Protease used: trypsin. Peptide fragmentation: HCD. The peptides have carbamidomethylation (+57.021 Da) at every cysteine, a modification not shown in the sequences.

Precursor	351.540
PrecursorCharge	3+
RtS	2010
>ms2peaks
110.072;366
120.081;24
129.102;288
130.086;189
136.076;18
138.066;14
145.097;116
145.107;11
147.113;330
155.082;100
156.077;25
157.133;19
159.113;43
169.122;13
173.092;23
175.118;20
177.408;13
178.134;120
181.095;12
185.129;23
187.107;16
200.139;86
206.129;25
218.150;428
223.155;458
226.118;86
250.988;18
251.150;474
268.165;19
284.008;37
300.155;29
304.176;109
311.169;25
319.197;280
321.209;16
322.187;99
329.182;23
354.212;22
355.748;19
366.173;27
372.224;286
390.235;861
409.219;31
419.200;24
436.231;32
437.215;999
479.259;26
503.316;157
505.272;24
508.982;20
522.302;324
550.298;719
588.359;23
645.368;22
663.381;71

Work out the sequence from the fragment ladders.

Precursor (3+) at m/z 351.540: neutral mass 1051.598 Da.

The y ions, taken from the C-terminus, build up from water plus a proton (19.018):
y1 147.113: +128.095 = K
y2 218.150: +71.037 = A
y3 319.197: +101.047 = T
y4 390.235: +71.038 = A
y5 503.316: +113.081 = L/I
Difference between MH+ and the last y ion: 549.29 = an unassigned stretch

With a proton (1.007) as the starting point, the b ladder from the N-terminus reads:
b2 251.150: +250.143 = perhaps H + L/I (order unknown)
b3 322.187: +71.037 = A
b4 437.215: +115.028 = a gap consistent with D
b5 550.298: +113.083 = L/I
b6 663.381: +113.083 = L/I

What the steps support is [250.143]A[115.028]LLATAK; they leave the rest open. L stands for leucine or isoleucine, which have the same mass.

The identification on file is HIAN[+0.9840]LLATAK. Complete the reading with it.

HI accounts for the 250.143 gap (calc. 250.143).
N[+0.9840] accounts for the 115.028 gap (calc. 115.027).
Its calculated mass is 1051.603 Da, and the precursor gives 1051.598.

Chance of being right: 90%
Fragment assignments: 110.072: Imm-H | 129.102: y1-H2O | 130.086: y1-NH3 | 145.097: int. AT-CO | 147.113: y1 | 155.082: int. AT-H2O | 157.133: int. IA-CO | 173.092: int. AT | 185.129: int. IA | 187.107: y4-NH3^2 | 200.139: y2-H2O | 218.150: y2 | 223.155: a2 | 251.150: b2 | 300.155: int. IAN[+0.9840] | 304.176: b3-H2O | 319.197: y3 | 322.187: b3 | 372.224: y4-H2O | 390.235: y4 | 409.219: a4 | 419.200: b4-H2O | 437.215: b4 | 503.316: y5 | 522.302: a5 | 550.298: b5 | 645.368: b6-H2O | 663.381: b6